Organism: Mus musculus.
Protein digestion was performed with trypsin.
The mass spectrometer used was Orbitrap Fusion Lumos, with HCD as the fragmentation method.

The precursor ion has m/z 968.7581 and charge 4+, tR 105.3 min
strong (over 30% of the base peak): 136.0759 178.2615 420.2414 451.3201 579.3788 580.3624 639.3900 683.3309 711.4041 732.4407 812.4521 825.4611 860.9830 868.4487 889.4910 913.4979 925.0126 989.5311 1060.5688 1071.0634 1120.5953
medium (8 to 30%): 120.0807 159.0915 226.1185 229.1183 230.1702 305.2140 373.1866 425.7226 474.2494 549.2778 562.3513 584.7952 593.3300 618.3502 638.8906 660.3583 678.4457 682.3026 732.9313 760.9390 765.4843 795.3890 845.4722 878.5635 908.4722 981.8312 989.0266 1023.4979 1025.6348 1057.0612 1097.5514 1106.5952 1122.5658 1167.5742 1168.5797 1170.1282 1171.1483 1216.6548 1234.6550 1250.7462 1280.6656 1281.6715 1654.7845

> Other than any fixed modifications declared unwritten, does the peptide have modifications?
Yes. To be listed: a TMTpro tag on the N-terminus, a TMTpro tag on K6 and a TMTpro tag on K27.

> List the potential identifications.
[TMTpro]-DPTNIK[TMTpro]WGEAGAEYVVESTGVFTTMEK[TMTpro]
Probability: 90%

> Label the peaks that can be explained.
* 120.0807 = immonium F
* 136.0759 = immonium Y
* 159.0915 = immonium W
* 229.1183 = int(VE)
* 305.2140 = whole tag
* 420.2414 = b1
* 451.3201 = y1
* 562.3513 = y2-H2O
* 580.3624 = y2
* 639.3900 = b6(2+)
* 711.4041 = y3
* 760.9390 = b8(2+)
* 812.4521 = y4
* 825.4611 = b9(2+)
* 845.4722 = b5
* 860.9830 = b10(2+)
* 889.4910 = b11(2+)
* 913.4979 = y5
* 925.0126 = b12(2+)
* 989.5311 = b13(2+)
* 1060.5688 = y6
* 1071.0634 = b14(2+)
* 1120.5953 = b15(2+)
* 1167.5742 = y19-H2O(2+)
* 1170.1282 = b16(2+)
* 1216.6548 = y8
* 1234.6550 = b17(2+)
Likely interfering peptide: [TMTpro]-DM[Oxidation]DLIDVNEAFAPQFLSVQK[TMTpro] (3+), giving y2 579.3788, y3 678.4457, b3 682.3026, y4 765.4843, b4 795.3890, y5 878.5635, b5 908.4722, b6 1023.4979, y6 1025.6348, b7 1122.5658, y8 1250.7462